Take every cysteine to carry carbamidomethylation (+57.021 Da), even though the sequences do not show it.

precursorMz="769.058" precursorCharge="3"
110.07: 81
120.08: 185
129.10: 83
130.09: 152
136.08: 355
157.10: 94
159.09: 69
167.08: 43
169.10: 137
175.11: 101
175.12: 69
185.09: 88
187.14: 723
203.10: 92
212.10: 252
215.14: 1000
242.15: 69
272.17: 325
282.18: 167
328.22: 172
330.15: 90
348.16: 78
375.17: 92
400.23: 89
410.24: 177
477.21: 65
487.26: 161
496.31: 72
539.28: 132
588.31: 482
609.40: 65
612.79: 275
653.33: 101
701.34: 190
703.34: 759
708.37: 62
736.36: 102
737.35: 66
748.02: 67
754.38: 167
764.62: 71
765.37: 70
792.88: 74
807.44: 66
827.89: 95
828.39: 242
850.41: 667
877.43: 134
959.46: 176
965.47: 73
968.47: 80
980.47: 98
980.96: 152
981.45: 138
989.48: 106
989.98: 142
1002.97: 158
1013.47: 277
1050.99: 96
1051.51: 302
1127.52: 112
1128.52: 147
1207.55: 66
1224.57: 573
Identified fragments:
  175.12 y1 +R
  272.17 y2 +P
  400.23 y3 +Q
  487.26 y4 +S
  588.31 y5 +T
  703.34 y6 +D
  850.41 y7 +F
  1013.47 y8 +Y
  1127.52 y9 +N
  1224.57 y10 +P
  612.79 y10^2
  989.48 y17^2
  215.14 b2 +TL
  328.22 b3 +L
  496.31 b5 +PA
  609.40 b6 +L
  1207.55 y10-NH3
  980.47 y17-H2O^2
  980.96 y17-NH3^2
  187.14 a2
  169.10 internal PA
  212.10 internal PN
  242.15 internal LQ
  282.18 internal LPA
  375.17 internal PNY
  410.24 internal PALQ
  539.28 internal PALQE
  653.33 internal PALQEN
  120.08 immonium F
  136.08 immonium Y
  989.98 y17^2 isotope
  1128.52 y9 isotope
Rank 1: TLLPALQENTPNYFDTSQPR (confidence 0.99)
Modifications: none
Chemical formula: C102H157N27O34
Monoisotopic mass: 2304.1386 Da
Explained intensity: 70%
Cleavages seen: 14 of 19
Species: Homo sapiens
Measured neutral mass: 2304.152 Da

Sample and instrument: The specimen is from Homo sapiens. The experiment used HCD for fragmentation.